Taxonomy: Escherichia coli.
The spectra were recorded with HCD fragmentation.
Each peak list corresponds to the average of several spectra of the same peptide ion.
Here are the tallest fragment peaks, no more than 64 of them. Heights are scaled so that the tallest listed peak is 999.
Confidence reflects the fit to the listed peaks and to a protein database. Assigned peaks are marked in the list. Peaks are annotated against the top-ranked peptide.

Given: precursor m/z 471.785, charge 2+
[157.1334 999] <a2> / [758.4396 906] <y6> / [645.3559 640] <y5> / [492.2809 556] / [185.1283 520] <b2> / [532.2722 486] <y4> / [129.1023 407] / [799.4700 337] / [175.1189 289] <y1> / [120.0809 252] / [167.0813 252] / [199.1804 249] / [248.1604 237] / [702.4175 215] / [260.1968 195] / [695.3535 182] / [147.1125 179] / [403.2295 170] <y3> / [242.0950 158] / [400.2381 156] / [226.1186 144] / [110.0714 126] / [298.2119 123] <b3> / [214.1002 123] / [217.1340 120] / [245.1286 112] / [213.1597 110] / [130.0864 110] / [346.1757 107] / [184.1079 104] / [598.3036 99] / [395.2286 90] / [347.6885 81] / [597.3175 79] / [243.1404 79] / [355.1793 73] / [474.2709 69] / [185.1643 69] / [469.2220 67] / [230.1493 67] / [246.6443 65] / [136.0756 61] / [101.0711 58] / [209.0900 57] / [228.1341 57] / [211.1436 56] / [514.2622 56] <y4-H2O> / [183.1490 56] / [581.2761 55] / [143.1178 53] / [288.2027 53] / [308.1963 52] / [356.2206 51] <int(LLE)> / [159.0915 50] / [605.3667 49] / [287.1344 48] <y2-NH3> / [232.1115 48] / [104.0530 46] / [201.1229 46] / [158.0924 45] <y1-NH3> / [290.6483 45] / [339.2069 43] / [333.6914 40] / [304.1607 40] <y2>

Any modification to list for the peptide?
Modifications to report: none.

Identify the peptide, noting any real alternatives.
AILLEVER 99%

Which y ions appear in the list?
y1, y2, y3, y4, y5 and y6.

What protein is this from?
Formate hydrogenlyase subunit 5 (hycE, P16431), residues 273 to 280.